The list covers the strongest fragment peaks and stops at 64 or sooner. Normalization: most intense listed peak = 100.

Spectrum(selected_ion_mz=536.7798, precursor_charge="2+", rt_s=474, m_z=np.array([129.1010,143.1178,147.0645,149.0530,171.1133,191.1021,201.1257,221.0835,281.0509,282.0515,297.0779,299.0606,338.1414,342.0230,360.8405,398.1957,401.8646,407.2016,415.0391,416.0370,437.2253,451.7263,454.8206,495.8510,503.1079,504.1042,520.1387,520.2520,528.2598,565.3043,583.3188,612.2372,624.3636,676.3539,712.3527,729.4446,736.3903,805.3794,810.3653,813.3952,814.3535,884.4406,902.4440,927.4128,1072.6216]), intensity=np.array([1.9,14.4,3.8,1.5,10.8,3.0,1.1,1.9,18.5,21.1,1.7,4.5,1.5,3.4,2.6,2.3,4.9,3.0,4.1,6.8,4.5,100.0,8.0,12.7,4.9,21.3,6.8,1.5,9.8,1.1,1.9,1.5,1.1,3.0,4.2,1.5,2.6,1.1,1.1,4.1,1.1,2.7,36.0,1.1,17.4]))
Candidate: AVPEKVEETA
Est. probability: 99%
Modifications: none; Chemical formula: C46H77N11O18; Precursor error: +0.2 ppm; Share of listed intensity explained: 52%; Observed mass: 1071.545 Da
Fragment matches:
y2: 191.1021
y6: 676.3539
y7: 805.3794
y8: 902.4440
y8++: 451.7263
b2: 171.1133
b6: 624.3636
y8-H2O: 884.4406
b7-NH3: 736.3903
a2: 143.1178
prec-NH3++: 528.2598
int. PEKVEE: 712.3527

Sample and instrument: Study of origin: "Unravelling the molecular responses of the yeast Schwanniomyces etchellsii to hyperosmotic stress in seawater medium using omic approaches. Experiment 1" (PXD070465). Schwanniomyces etchellsii was grown in freshwater-based (YPD) or seawater-based (SW-YPD) medium and sampled at different growth stages. Proteomes were compared to find molecular features behind its halotolerance. Recorded for this sample: organism: Schwanniomyces etchellsii; strain: CECT 11406; material: yeast cells. Digestion enzyme: trypsin. The measurements were made on TripleTOF 6600+.